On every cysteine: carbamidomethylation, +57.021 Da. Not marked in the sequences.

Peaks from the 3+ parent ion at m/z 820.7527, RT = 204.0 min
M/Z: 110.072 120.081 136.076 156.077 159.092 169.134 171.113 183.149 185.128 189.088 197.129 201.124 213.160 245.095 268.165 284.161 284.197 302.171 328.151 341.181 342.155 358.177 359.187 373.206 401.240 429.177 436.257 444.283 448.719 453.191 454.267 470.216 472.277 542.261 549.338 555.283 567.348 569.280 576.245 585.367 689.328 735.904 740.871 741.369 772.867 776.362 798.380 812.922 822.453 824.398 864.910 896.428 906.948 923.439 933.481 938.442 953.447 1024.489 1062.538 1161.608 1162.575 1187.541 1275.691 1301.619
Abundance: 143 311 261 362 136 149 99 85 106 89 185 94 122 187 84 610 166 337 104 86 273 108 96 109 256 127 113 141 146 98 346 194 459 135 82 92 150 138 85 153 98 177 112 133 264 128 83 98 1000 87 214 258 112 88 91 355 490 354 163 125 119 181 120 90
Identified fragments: y1 = 156.077; y2 = 342.155; y3 = 470.216; y4 = 569.280; y7 = 896.428; y7^2 = 448.719; y8 = 953.447; y9 = 1024.489; y10 = 1187.541; y13^2 = 772.867; y15^2 = 864.910; y16^2 = 938.442; b2 = 189.088; b3 = 302.171; b4 = 401.240; b5 = 472.277; b6 = 585.367; y3-NH3 = 453.191; y13-CH4SO^2 = 740.871; b3-H2O = 284.161; b5-H2O = 454.267; b6-H2O = 567.348; a5 = 444.283; int VA = 171.113; int AI = 185.128; int IV = 213.160; int PM(+15.99) = 245.095; int IVA = 284.197; int PTE = 328.151; int PM(+15.99)L = 358.177; immonium H = 110.072; immonium F = 120.081; immonium Y = 136.076; immonium W = 159.092; y13-CH4SO^2 M+1 = 741.369
Proposed peptide: STIVAIFPSPM(+15.99)LYAGPTEVQWH [99%]
Modifications: oxidation on M11
Formula: C115H170N26O32S
Error: +6.8 ppm
Explained intensity: 66%
Backbone bonds with an ion: 15 of 21
Source protein: Bifunctional 3'-phosphoadenosine 5'-phosphosulfate synthase 2 (PAPSS2, O95340)
Protein positions: 475-496
Organism: Homo sapiens
Neutral mass: 2459.236 Da
Stretches of unproven order: S1-T2, P8-S9, P10-L12, P16-E18

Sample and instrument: Biological source: Homo sapiens. Recorded for this sample: material: prostate tissue (FFPE radical prostatectomy); extract: whole cell protein extract, SAX fractionated; method: Super-SILAC spike-in reference, Q Exactive. Fragmentation was done with HCD.